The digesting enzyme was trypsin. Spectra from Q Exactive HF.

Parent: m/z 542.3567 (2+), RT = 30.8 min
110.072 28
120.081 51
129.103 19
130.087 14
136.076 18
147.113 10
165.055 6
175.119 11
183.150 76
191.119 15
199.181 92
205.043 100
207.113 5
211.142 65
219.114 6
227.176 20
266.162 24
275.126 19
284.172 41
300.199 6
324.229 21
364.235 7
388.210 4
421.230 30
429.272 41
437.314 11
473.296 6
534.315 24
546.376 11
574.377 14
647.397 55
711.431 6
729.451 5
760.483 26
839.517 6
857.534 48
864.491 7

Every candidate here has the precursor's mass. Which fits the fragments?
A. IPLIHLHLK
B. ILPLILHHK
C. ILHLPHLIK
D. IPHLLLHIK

(B)

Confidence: confident
Ion assignments: 110.07 imm H, 129.10 y1-H2O, 130.09 y1-NH3, 147.11 y1, 183.15 internal-LP-CO, 199.18 a2, 211.14 internal-LP, 227.18 b2, 266.16 y2-H2O, 275.13 internal-HH, 284.17 y2, 324.23 b3, 364.24 internal-ILH, 388.21 internal-LHH, 421.23 y3, 429.27 y7++, 437.31 b4, 534.32 y4, 647.40 y5, 711.43 internal-PLILHH, 760.48 y6, 857.53 y7